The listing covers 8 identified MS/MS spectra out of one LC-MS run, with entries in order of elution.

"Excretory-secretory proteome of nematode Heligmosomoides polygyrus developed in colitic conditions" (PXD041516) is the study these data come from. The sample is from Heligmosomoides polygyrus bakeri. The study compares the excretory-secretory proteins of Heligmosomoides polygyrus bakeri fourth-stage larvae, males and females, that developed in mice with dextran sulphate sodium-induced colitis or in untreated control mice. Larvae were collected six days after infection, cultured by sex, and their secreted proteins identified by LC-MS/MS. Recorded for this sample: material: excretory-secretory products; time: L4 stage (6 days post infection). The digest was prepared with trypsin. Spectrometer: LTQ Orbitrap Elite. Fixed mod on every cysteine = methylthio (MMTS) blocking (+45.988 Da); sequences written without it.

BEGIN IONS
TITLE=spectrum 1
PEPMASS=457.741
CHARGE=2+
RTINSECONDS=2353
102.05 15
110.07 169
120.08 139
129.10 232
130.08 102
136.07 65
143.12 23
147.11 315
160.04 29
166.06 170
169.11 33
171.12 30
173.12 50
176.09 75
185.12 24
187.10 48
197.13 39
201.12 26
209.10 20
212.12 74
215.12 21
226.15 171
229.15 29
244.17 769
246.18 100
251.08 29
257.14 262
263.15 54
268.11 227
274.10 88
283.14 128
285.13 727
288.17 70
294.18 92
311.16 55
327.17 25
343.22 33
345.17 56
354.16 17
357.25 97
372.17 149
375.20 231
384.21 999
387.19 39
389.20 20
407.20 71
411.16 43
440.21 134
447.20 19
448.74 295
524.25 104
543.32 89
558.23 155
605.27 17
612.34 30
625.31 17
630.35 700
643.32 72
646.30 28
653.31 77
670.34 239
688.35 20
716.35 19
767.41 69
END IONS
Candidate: FHSGELPK
Assignment confidence: 99%
Monoisotopic mass: 913.4658 Da
Intensity explained: 62%
Source protein: TipAS domain-containing protein (HPBE_LOCUS325, A0A3P7U868)
Residues: 34-41
Stretches of unproven order: G4-E5
Fragment ions: 110.07 imm. H | 120.08 imm. F | 147.11 y1 | 244.17 y2 | 257.14 a2 | 285.13 b2 | 354.16 b3-H2O | 357.25 y3 | 375.20 y7-H2O 2+ | 384.21 y7 2+ | 387.19 int(SGEL) | 411.16 int(HSGE) | 448.74 p-H2O 2+ | 543.32 y5 | 558.23 b5 | 612.34 y6-H2O | 630.35 y6 | 653.31 b6-H2O | 767.41 y7

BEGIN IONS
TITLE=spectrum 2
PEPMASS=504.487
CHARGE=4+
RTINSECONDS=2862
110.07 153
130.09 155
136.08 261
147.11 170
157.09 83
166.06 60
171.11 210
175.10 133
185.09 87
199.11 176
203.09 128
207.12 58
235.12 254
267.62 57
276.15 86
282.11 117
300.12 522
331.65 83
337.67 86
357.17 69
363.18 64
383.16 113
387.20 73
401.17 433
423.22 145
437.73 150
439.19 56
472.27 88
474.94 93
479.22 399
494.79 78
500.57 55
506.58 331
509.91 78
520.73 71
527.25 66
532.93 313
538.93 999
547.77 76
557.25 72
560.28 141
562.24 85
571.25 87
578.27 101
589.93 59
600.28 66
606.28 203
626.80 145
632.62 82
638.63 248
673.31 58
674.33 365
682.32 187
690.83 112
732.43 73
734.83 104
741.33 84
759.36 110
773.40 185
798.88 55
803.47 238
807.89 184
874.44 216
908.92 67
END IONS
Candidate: TPSDPHQGTGYTVNHFEK
Assignment confidence: 99%
Monoisotopic mass: 2013.9181 Da
Intensity explained: 72%
Source protein: FAD_binding_3 domain-containing protein (HPBE_LOCUS4732, A0A183FED7)
Residues: 133-150
Stretches of unproven order: S3-D4, G8-T9, G10-Y11, F16-E17
Fragment ions: 110.07 imm. H | 130.09 y1-NH3 | 136.08 imm. Y | 147.11 y1 | 171.11 a2 | 185.09 int(PS) | 199.11 b2 | 207.12 int(PH-CO) | 235.12 int(PH) | 282.11 int(PSD-H2O) | 300.12 int(PSD) | 337.67 y5 2+ | 363.18 int(PHQ) | 383.16 b4-H2O | 387.20 y6 2+ | 401.17 b4 | 423.22 y3 | 437.73 y7 2+ | 506.58 y13 3+ | 538.93 y14 3+ | 547.77 y9 2+ | 560.28 y4 | 562.24 b11-H2O 2+ | 571.25 b11 2+ | 578.27 int(PHQGTG) | 606.28 y16 3+ | 626.80 y11 2+ | 638.63 y17 3+ | 674.33 y5 | 682.32 y12-NH3 2+ | 690.83 y12 2+ | 759.36 y13 2+ | 773.40 y6 | 798.88 y14-H2O 2+ | 807.89 y14 2+ | 874.44 y7 | 908.92 y16 2+

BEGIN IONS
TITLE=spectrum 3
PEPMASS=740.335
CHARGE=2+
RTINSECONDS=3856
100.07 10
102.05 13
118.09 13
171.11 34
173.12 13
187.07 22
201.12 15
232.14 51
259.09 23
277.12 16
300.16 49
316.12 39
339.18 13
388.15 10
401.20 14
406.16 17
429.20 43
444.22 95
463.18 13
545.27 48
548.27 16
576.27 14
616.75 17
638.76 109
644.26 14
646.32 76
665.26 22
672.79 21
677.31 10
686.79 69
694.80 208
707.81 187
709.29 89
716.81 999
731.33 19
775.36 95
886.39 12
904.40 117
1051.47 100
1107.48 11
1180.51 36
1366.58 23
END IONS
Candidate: LGEEFEETTPDGR
Assignment confidence: 99%
Monoisotopic mass: 1478.6525 Da
Intensity explained: 33%
Source protein: FABP domain-containing protein (HPBE_LOCUS22196, A0A3P8BXV7)
Residues: 65-77
Stretches of unproven order: P10-D11, G12-R13
Fragment ions: 102.05 imm. E | 171.11 b2 | 232.14 y2 | 300.16 b3 | 316.12 int(GEE) | 388.15 int(EEF-H2O) | 401.20 a4 | 406.16 int(EEF) | 429.20 b4 | 444.22 y4 | 463.18 int(GEEF) | 545.27 y5 | 548.27 a5 | 576.27 b5 | 646.32 y6 | 731.33 p-H2O 2+ | 775.36 y7 | 886.39 y8-H2O | 904.40 y8 | 1051.47 y9 | 1180.51 y10 | 1366.58 y12

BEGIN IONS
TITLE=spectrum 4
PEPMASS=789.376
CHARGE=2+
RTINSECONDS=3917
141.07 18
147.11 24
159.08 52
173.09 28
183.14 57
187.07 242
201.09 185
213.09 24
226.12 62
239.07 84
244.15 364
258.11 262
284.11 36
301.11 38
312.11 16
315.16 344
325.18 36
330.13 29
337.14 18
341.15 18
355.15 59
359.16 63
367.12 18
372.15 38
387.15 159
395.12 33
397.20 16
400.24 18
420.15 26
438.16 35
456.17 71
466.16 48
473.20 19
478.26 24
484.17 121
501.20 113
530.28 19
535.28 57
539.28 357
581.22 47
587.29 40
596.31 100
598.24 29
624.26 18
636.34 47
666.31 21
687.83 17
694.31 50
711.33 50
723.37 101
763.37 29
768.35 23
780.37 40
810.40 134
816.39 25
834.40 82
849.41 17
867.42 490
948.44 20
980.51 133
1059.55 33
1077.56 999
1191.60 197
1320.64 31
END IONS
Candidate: GEAENPLGSSTGYAPK
Assignment confidence: 99%
Monoisotopic mass: 1576.7369 Da
Intensity explained: 72%
Source protein: Venom allergen/ancylostoma secreted protein-like 3 isoform 1 (G4XWX0)
Residues: 278-293
Stretches of unproven order: G1-E2, Y13-P15
Fragment ions: 147.11 y1 | 159.08 a2 | 187.07 b2 | 201.09 int(EA) | 258.11 b3 | 330.13 int(EAE) | 341.15 int(ENP) | 359.16 a4 | 387.15 b4 | 473.20 a5 | 478.26 y4 | 484.17 b5-NH3 | 501.20 b5 | 530.28 y11-H2O 2+ | 535.28 y5 | 539.28 y11 2+ | 581.22 b6-NH3 | 587.29 y12-H2O 2+ | 596.31 y12 2+ | 598.24 b6 | 636.34 y6 | 687.83 y14-NH3 2+ | 694.31 b7-NH3 | 711.33 b7 | 723.37 y7 | 768.35 b8 | 780.37 p-H2O 2+ | 810.40 y8 | 849.41 y9-H2O | 867.42 y9 | 980.51 y10 | 1059.55 y11-H2O | 1077.56 y11 | 1191.60 y12 | 1320.64 y13

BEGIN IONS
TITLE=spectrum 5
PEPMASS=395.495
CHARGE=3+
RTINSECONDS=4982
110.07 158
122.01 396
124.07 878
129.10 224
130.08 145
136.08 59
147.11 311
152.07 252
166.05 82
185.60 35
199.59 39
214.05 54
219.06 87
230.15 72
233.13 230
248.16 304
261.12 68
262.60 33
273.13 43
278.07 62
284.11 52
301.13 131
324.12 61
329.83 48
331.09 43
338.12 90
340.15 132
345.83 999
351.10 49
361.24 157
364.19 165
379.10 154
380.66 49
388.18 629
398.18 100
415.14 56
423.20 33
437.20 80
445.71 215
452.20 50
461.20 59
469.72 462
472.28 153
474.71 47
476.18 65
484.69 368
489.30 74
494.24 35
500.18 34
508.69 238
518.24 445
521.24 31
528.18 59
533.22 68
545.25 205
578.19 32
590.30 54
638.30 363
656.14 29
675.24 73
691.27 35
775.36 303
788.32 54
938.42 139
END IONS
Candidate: CPYHCQLTK
Assignment confidence: 99%
Monoisotopic mass: 1183.4647 Da
Intensity explained: 51%
Source protein: Sushi domain-containing protein (HPBE_LOCUS13571, A0A183FY74)
Residues: 77-85
Stretches of unproven order: T8-K9
Fragment ions: 110.07 imm. H | 122.01 a1 | 130.08 y1-NH3 | 136.08 imm. Y | 219.06 a2 | 230.15 y2-H2O | 248.16 y2 | 345.83 y8 3+ | 361.24 y3 | 388.18 y6 2+ | 398.18 int(PYH) | 461.20 y7-NH3 2+ | 469.72 y7 2+ | 472.28 y4-NH3 | 489.30 y4 | 518.24 y8 2+ | 578.19 int(YHCQ) | 638.30 y5 | 675.24 int(PYHCQ) | 775.36 y6 | 788.32 int(PYHCQL) | 938.42 y7

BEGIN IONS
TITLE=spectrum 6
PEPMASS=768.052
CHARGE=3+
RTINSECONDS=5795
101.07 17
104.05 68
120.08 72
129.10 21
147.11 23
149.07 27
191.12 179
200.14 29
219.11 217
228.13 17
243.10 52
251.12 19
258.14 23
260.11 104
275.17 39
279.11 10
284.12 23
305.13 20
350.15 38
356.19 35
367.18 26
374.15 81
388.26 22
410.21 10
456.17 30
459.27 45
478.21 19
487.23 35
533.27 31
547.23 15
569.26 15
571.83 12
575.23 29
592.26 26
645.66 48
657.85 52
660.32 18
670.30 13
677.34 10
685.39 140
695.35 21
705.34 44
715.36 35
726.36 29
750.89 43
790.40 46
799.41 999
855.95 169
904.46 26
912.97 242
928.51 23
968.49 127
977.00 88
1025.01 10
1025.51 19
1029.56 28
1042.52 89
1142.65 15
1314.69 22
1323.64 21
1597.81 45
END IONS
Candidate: AFMQNLPADGDLTKDPEALQK
Assignment confidence: 99%
Monoisotopic mass: 2301.1311 Da
Intensity explained: 88%
Source protein: TipAS domain-containing protein (HPBE_LOCUS325, A0A3P7U868)
Residues: 152-172
Stretches of unproven order: A1-F2, P7-A8, G10-D11, K14-D15, P16-A18
Fragment ions: 101.07 imm. Q | 104.05 imm. M | 120.08 imm. F | 129.10 y1-H2O | 147.11 y1 | 191.12 a2 | 200.14 int(NL-CO) | 219.11 b2 | 228.13 int(NL) | 251.12 int(FM-CO) | 258.14 y2-NH3 | 260.11 int(MQ) | 275.17 y2 | 279.11 int(FM) | 284.12 int(PAD) | 350.15 b3 | 374.15 int(MQN) | 388.26 y3 | 456.17 int(PADGD) | 478.21 b4 | 487.23 int(MQNL) | 569.26 int(PADGDL) | 571.83 y10 2+ | 575.23 b5-NH3 | 592.26 b5 | 657.85 y12 2+ | 677.34 a6 | 685.39 y6 | 695.35 y19 3+ | 705.34 b6 | 715.36 y13 2+ | 790.40 y15-H2O 2+ | 799.41 y15 2+ | 855.95 y16 2+ | 904.46 y17-NH3 2+ | 912.97 y17 2+ | 928.51 y8 | 968.49 y18-NH3 2+ | 977.00 y18 2+ | 1029.56 y9 | 1042.52 y19 2+ | 1142.65 y10 | 1314.69 y12 | 1597.81 y15

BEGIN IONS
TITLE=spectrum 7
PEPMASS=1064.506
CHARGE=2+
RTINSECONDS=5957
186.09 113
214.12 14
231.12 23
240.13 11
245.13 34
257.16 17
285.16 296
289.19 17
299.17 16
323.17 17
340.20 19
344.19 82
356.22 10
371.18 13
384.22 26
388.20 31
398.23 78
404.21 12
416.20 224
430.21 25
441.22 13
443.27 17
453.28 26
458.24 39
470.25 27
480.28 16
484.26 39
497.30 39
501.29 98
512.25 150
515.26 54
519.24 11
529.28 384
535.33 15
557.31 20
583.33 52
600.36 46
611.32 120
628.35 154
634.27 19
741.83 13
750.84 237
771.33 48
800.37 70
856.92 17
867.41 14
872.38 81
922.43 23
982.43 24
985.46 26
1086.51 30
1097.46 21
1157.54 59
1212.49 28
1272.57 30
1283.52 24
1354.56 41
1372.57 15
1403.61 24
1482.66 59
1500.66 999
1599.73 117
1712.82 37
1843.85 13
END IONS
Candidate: ANVMLVPMDATITHDDDAAK
Assignment confidence: 99%
Monoisotopic mass: 2126.9976 Da
Intensity explained: 83%
Source protein: SCP domain-containing protein (HPBE_LOCUS2941, A0A183F9U8)
Residues: 107-126
Stretches of unproven order: A1-N2, A18-K20
Fragment ions: 186.09 b2 | 214.12 int(NV) | 231.12 int(VM) | 245.13 int(ML) | 257.16 a3 | 285.16 b3 | 289.19 y3 | 388.20 a4 | 404.21 y4 | 416.20 b4 | 443.27 int(VMLV) | 458.24 int(NVML) | 501.29 a5 | 512.25 b5-NH3 | 519.24 y5 | 529.28 b5 | 600.36 a6 | 611.32 b6-NH3 | 628.35 b6 | 634.27 y6 | 741.83 y14-H2O 2+ | 750.84 y14 2+ | 771.33 y7 | 800.37 y15 2+ | 856.92 y16 2+ | 872.38 y8 | 922.43 y17 2+ | 985.46 y9 | 1086.51 y10 | 1157.54 y11 | 1272.57 y12 | 1403.61 y13 | 1482.66 y14-H2O | 1500.66 y14 | 1599.73 y15 | 1712.82 y16 | 1843.85 y17

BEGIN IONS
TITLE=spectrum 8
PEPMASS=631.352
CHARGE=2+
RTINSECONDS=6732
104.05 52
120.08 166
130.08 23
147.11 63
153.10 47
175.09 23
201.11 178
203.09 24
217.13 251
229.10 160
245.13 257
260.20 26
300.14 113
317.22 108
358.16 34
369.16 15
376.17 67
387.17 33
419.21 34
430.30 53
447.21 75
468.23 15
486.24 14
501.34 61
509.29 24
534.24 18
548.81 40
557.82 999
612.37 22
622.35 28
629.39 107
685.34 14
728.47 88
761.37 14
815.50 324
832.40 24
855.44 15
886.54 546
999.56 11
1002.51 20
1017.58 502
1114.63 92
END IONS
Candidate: FPMASVQALGLK
Assignment confidence: 99%
Monoisotopic mass: 1260.6900 Da
Intensity explained: 96%
Source protein: Galectin (HPBE_LOCUS11953, A0A183FUQ2)
Residues: 116-127
Stretches of unproven order: none
Fragment ions: 104.05 imm. M | 120.08 imm. F | 147.11 y1 | 201.11 int(PM-CO) | 203.09 int(MA) | 217.13 a2 | 229.10 int(PM) | 245.13 b2 | 260.20 y2 | 300.14 int(PMA) | 317.22 y3 | 358.16 b3-H2O | 376.17 b3 | 387.17 int(PMAS) | 419.21 a4 | 430.30 y4 | 447.21 b4 | 486.24 int(PMASV) | 501.34 y5 | 509.29 y10 2+ | 548.81 y11-H2O 2+ | 557.82 y11 2+ | 612.37 y6-NH3 | 622.35 p-H2O 2+ | 629.39 y6 | 728.47 y7 | 761.37 b7 | 815.50 y8 | 832.40 b8 | 886.54 y9 | 999.56 y10-H2O | 1002.51 b10 | 1017.58 y10 | 1114.63 y11